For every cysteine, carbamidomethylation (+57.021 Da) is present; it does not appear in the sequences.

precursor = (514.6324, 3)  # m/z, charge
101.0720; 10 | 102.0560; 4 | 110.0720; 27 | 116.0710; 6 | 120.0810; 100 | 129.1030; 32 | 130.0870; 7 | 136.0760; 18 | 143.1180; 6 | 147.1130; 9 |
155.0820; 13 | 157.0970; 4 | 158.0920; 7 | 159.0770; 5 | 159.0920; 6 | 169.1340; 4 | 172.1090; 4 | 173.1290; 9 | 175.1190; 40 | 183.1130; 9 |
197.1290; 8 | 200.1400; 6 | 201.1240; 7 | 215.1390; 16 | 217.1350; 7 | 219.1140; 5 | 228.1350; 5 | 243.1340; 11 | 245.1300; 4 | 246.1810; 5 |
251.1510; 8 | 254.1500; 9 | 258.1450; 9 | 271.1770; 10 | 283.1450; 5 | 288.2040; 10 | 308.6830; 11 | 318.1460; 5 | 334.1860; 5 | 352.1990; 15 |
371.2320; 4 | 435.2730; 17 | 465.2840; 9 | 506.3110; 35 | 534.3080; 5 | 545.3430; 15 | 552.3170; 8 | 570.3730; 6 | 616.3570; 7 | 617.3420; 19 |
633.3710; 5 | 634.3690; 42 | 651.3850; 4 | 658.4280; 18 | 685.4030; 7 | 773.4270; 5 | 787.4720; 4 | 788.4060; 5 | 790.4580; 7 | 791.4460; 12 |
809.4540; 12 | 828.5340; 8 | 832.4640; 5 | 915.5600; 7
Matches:
  LTHLSVTGVQAFLR	0.99
Monoisotopic mass: 1540.8726 Da | Backbone bonds with an ion: 12 of 13
Assignments: 101.0720 is Imm-Q | 110.0720 is Imm-H | 120.0810 is Imm-F | 129.1030 is GV-CO internal | 157.0970 is GV internal | 158.0920 is y1-NH3 | 159.0770 is TG internal | 173.1290 is LS-CO internal | 175.1190 is y1 | 183.1130 is LS-H2O internal | 197.1290 is b2-H2O | 200.1400 is VQ-CO internal | 201.1240 is LS internal | 215.1390 is b2 | 219.1140 is AF internal | 228.1350 is VQ internal | 251.1510 is HL internal | 258.1450 is VTG internal | 271.1770 is y2-NH3 | 288.2040 is y2 | 334.1860 is b3-H2O | 352.1990 is b3 | 435.2730 is y3 | 465.2840 is b4 | 506.3110 is y4 | 534.3080 is b5-H2O | 552.3170 is b5 | 617.3420 is y5-NH3 | 633.3710 is b6-H2O | 634.3690 is y5 | 651.3850 is b6 | 773.4270 is y7-NH3 | 790.4580 is y7 | 791.4460 is b8-H2O | 809.4540 is b8

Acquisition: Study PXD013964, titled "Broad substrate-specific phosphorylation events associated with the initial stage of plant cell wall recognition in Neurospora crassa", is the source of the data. The sample derives from Neurospora crassa. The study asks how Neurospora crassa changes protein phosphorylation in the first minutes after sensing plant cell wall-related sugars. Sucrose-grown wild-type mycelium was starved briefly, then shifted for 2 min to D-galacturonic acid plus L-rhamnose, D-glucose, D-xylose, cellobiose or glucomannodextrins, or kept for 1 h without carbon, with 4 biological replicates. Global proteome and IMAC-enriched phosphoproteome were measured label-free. Protein digestion was performed with trypsin. The mass spectrometer was Q Exactive.